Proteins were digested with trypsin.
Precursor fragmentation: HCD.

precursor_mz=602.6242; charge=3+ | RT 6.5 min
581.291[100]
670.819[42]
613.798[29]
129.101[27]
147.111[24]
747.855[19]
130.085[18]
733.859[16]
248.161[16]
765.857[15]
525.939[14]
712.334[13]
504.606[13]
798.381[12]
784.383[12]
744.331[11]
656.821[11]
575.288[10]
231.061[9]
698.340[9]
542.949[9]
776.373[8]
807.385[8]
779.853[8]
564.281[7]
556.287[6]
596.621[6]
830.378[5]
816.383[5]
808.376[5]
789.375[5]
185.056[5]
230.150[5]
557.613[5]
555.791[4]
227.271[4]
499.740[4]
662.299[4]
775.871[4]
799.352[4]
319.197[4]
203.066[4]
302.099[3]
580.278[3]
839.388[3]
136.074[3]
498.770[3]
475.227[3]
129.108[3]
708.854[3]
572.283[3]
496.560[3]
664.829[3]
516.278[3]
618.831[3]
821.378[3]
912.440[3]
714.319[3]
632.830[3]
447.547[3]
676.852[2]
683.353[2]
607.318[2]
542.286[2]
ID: DDAARANQRLDNM(ox)ATK, probability 99%
Monoisotopic mass: 1804.8486 Da; Explained intensity: 61%; Backbone bonds with an ion: 11 of 15; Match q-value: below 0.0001; Measured neutral mass: 1804.851 Da; Order not shown by the fragments: A4-N7, Q8-R9
Fragment assignments:
129.101  y1-H2O
130.085  y1-NH3
147.111  y1
203.066  a2
230.150  y2-H2O
231.061  b2
248.161  y2
302.099  b3
319.197  y3
499.740  b9^2
516.278  y5-CH4SO
525.939  y14^3
556.287  b10^2
564.281  y15^3
580.278  y5
581.291  precursor-CH4SO^3
596.621  precursor-H2O^3
613.798  b11^2
662.299  b12-NH3^2
670.819  b12^2
708.854  y12-NH3^2
714.319  b7
744.331  b13^2
779.853  b14^2
808.376  y7
821.378  b15-H2O^2
830.378  b15^2